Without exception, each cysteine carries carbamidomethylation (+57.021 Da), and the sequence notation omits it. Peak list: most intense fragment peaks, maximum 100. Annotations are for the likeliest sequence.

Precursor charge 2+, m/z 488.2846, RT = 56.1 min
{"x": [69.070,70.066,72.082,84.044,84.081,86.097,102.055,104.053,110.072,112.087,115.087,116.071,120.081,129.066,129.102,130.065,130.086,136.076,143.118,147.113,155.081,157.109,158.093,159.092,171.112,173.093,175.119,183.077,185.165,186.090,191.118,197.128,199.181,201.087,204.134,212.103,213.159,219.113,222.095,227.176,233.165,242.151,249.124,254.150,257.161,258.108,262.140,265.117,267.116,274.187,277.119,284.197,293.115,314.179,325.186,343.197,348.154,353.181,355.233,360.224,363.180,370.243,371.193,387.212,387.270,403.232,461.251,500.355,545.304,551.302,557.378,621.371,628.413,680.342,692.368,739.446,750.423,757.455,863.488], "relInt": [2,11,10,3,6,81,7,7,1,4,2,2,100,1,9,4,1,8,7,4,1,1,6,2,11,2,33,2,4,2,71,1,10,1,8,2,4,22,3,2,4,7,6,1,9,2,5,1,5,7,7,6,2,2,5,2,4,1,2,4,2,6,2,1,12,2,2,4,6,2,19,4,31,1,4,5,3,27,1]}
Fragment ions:
* 175.119 = y1
* 274.187 = y2
* 387.270 = y3
* 500.355 = y4
* 557.378 = y5
* 628.413 = y6
* 757.455 = y7
* 219.113 = b2
* 348.154 = b3
* 157.109 = y1-H2O
* 158.093 = y1-NH3
* 257.161 = y2-NH3
* 370.243 = y3-NH3
* 739.446 = y7-H2O
* 191.118 = a2
* 129.066 = internal-AG
* 143.118 = internal-GL-CO
* 171.112 = internal-GL
* 173.093 = internal-EA-CO
* 183.077 = internal-EA-H2O
* 185.165 = internal-LV-CO
* 199.181 = internal-LL-CO
* 201.087 = internal-EA
* 213.159 = internal-LV
* 227.176 = internal-LL
* 242.151 = internal-AGL
* 249.124 = internal-FE-CO
* 258.108 = internal-EAG
* 277.119 = internal-FE
* 284.197 = internal-GLL
* 355.233 = internal-AGLL
* 371.193 = internal-EAGL
* 72.082 = imm. V
* 84.044 = imm. E-H2O
* 86.097 = imm. L/I
* 102.055 = imm. E
* 112.087 = imm. R-NH3
* 120.081 = imm. F
Top candidate: AFEAGLLVR, secure, 99%
Modifications: none
Chemical formula: C45H74N12O12
Theoretical neutral mass: 974.5549 Da
Measured neutral mass: 974.555 Da

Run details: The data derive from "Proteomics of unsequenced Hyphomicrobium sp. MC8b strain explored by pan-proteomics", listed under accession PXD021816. The sample was taken from Hyphomicrobium sp. MC8b. Sample conditions: strain: MC8b; material: cells; medium: mineral minimal medium; time: exponential phase; genome: PRJEB40967. Digestion enzyme: trypsin. Instrument = Q Exactive HF.